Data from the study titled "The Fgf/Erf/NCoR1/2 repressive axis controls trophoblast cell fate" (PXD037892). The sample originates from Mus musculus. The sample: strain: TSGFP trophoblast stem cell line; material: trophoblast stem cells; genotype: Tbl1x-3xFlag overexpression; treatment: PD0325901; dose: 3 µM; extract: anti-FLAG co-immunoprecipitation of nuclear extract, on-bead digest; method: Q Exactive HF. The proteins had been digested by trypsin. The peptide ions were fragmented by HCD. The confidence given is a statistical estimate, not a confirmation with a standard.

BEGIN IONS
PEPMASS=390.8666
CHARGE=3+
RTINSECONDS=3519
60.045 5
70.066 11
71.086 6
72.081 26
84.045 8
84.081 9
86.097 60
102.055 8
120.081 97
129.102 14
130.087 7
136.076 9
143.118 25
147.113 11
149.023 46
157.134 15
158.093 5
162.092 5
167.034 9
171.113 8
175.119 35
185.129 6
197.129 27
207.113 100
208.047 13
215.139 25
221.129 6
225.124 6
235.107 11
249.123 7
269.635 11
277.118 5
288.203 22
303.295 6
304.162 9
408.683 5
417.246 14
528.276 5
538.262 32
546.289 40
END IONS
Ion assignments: 175.119 (y1 +R), 408.683 (y6^2), 171.113 (b2 +AV), 158.093 (y1-NH3), 143.118 (a2), 72.081 (imm V), 84.045 (imm Q-NH3), 86.097 (imm L/I)
Putative peptide: AVAILC(mmts)NHQR, 0.55 / AINYYEAAQK, 0.20